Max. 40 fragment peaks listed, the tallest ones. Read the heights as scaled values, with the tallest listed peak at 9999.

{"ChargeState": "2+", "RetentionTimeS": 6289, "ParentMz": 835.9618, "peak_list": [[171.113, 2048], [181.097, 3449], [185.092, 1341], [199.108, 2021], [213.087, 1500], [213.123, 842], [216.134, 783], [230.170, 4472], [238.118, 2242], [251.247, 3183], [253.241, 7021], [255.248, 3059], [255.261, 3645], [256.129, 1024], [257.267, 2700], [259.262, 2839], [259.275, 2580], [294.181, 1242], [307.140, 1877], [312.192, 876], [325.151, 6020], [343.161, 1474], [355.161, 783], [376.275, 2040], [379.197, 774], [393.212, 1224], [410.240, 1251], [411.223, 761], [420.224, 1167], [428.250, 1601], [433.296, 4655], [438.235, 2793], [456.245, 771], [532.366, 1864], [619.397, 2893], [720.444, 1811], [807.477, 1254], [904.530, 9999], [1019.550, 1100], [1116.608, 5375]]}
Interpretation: SGPTLVPDPSTSVGK[TMT6plex]
Confidence: 99%
Other possibilities: none in contention
Mods: a TMT 6/10/11-plex tag on K15; Theoretical neutral mass: 1669.9090 Da; Error: +0.1 ppm; Stretches of unproven order: S1-T4
Peak labels:
376.275: y1
433.296: y2
532.366: y3
619.397: y4
720.444: y5
807.477: y6
904.530: y7
1019.550: y8
1116.608: y9
343.161: b4
456.245: b5
325.151: b4-H2O
438.235: b5-H2O
428.250: a5
171.113: internal PT-CO
181.097: internal PT-H2O
185.092: internal PS
199.108: internal PT
213.087: internal PD
238.118: internal GPT-H2O
256.129: internal GPT
294.181: internal PTL-H2O
312.192: internal PTL
230.170: intact tag

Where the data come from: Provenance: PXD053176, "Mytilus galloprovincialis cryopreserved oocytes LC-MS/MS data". In terms of species, the sample is from Mytilus galloprovincialis. Experimental condition: material: oocytes; multiplexed conditions: seawater control, DMSO 1.5 M, ethylene glycol 1.5 M, each cryoprotectant with flash freezing or monitored slow freezing; fraction: 3. The digestion used trypsin. Tandem mass spectra were obtained on LTQ Orbitrap Elite.